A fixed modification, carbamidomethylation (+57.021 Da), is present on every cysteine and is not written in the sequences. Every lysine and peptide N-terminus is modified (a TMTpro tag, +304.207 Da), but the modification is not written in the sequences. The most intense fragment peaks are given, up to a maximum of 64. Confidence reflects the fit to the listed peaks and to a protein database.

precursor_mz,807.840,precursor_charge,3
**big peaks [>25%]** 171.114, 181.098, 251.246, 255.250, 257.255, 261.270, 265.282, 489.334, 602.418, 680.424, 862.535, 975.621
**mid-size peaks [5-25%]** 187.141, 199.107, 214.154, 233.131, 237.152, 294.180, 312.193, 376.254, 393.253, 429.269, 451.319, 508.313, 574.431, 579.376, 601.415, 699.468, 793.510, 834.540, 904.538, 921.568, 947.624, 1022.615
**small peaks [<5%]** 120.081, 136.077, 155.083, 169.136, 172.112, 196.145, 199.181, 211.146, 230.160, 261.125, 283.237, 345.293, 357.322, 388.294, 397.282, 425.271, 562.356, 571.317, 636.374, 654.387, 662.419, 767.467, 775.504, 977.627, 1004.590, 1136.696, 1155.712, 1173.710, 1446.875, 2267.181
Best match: AIIPYIPTLITQLTQK, confident
PTMs: only the fixed ones; Elemental formula: C102[13C]14H195N21[15N]4O29; Calculated monoisotopic mass: 2420.4904 Da; Explained intensity: 56%; Backbone bonds with an ion: 13 of 15; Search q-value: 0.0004; Protein: Exportin-2 (Cse1l, G3HES3); Species: Cricetulus griseus; Precursor neutral mass: 2420.498 Da; Order taken from the database: P7-T8
Fragment matches:
451.319	y1
579.376	y2
680.424	y3
793.510	y4
921.568	y5
1022.615	y6
1446.875	y10
376.254	b1
489.334	b2
602.418	b3
699.468	b4
862.535	b5
975.621	b6
1173.710	b8
562.356	y2-17
662.419	y3-18
775.504	y4-18
904.538	y5-17
1155.712	b8-18
834.540	a5
947.624	a6
171.114	PT-28 internal
181.098	PT-18 internal
199.107	PT internal
261.125	PY internal
294.180	IPT-18 internal
312.193	IPT internal
429.269	TLIT internal
136.077	imm(Y)

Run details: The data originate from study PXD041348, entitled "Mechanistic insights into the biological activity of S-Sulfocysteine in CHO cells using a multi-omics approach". The sample comes from Cricetulus griseus. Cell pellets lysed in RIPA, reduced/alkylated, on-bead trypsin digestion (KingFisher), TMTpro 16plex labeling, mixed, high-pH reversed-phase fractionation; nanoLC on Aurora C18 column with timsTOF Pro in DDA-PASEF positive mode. Conditions of this sample: run type: fraction series; strain: CHO-K1 GS; material: cells; extract: tryptic peptides, high pH reversed-phase fraction; fraction: fraction 4. Protein cleavage by trypsin. Which instrument? timsTOF Pro.